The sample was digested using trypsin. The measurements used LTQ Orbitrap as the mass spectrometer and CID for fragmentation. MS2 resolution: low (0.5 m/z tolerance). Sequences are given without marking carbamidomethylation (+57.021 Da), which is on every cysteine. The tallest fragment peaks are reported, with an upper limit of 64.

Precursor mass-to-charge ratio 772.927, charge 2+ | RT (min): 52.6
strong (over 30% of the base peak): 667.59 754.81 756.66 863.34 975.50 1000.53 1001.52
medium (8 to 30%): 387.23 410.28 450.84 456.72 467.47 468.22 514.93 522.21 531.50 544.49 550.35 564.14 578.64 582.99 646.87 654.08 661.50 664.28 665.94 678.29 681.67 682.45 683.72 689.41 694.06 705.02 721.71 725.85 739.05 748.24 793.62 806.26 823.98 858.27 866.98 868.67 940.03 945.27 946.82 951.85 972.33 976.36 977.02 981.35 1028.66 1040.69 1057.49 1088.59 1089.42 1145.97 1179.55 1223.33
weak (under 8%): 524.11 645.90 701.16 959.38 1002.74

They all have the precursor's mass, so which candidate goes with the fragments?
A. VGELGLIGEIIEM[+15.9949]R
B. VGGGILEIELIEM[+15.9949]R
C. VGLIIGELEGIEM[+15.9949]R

Chosen: A (VGELGLIGEIIEM[+15.9949]R). b and y ions that find a matching peak: 12 for A, 8 for B and 6 for C.

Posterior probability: 0.99
Annotation:
mz,ion
564.14,y4
806.26,y6 +EI
863.34,y7 +G
1089.42,y9 +LI
682.45,b7
981.35,b10 +GEI
959.38,y8-NH3
664.28,b7-H2O